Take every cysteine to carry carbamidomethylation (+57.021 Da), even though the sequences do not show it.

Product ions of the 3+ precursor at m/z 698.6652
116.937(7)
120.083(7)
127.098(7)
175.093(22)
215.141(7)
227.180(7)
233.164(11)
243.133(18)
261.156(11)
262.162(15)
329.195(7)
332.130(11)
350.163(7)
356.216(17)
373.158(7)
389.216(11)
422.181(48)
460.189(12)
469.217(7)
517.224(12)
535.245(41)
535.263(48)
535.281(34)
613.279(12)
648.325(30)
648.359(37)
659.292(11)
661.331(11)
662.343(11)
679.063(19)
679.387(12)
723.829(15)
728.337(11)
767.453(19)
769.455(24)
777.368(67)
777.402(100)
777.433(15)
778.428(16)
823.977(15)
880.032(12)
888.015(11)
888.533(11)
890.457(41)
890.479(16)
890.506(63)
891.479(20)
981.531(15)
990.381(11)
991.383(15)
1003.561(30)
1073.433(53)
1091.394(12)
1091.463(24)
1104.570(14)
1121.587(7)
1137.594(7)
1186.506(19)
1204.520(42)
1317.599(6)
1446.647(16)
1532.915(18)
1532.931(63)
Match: AMEGAGTDEQTLIEILCSR [secure]
Precursor error: -1.5 ppm | Bond coverage: 9 of 18 | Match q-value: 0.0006
Assignments:
y6	777.402
b11-H2O	1073.433
y3	422.181
y4	535.263
b12	1204.520
y5	648.359
y8	1003.561
a2	175.093
b12-H2O	1186.506
int. LIE	356.216
y7	890.479
b14	1446.647
b5	460.189
b3	332.130
b10	990.381
b13	1317.599

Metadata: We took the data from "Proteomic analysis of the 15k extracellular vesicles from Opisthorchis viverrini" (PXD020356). Species sampled: Opisthorchis viverrini. Cleavage enzyme: trypsin. Measured on TripleTOF 6600.